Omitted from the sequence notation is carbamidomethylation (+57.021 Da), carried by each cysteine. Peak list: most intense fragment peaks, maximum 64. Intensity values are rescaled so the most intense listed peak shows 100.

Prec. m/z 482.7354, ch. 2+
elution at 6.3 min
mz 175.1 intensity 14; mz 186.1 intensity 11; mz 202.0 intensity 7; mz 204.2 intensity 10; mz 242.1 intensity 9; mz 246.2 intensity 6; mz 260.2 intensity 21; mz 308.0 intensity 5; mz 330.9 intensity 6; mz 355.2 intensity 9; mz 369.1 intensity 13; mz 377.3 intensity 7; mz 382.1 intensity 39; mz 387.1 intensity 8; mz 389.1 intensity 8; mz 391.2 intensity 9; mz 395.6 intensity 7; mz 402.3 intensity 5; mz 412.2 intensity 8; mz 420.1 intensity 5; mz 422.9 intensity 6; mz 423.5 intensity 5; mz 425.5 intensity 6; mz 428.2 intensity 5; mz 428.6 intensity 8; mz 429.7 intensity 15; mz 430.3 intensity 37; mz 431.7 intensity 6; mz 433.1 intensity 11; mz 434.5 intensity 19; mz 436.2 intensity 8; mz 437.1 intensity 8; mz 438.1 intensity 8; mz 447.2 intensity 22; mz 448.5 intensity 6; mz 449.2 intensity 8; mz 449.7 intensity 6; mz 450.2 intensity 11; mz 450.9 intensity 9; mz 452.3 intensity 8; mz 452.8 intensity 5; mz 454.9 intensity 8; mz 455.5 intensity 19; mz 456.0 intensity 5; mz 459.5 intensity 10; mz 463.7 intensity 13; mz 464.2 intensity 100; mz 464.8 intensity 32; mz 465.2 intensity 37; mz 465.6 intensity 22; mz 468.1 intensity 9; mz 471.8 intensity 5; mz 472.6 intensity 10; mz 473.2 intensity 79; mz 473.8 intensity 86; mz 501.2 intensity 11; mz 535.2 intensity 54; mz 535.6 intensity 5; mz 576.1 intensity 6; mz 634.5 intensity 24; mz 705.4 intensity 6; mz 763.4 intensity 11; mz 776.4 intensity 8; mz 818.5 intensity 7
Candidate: STAAVASDSR [near certain]
Formula: C37H65N13O17; Precursor mass error: -6.1 ppm; Matched intensity: 41%; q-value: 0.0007; Protein: P-type Ca(2+) transporter (AB1Y20_019760, A0AB34JSQ9); Protein's organism: Prymnesium parvum; Order not fixed by the main ion series: S1-T2, D8-S9
Peak assignments:
| m/z | ion |
|---|---|
| 464.2 | y4 |
| 473.8 | precursor-H2O^2+ |
| 535.2 | y5 |
| 430.3 | b5 |
| 634.5 | y6 |
| 447.2 | y4-NH3 |
| 260.2 | b3 |
| 175.1 | y1 |
| 501.2 | b6 |
| 242.1 | b3-H2O |
| 412.2 | b5-H2O |
| 776.4 | y8 |
| 377.3 | y3 |
| 705.4 | y7 |
| 402.3 | a5 |

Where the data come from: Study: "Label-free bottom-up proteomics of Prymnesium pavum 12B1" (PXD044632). The sample was sourced from Prymnesium parvum. Conditions of this sample: strain: 12B1; material: lyophilized cell pellet; extract: tryptic peptides (urea/SDS lysate). enzyme=trypsin. MS/MS on Orbitrap Fusion, fragmentation by CID. Fragment masses are of low resolution, good to about 0.5 m/z.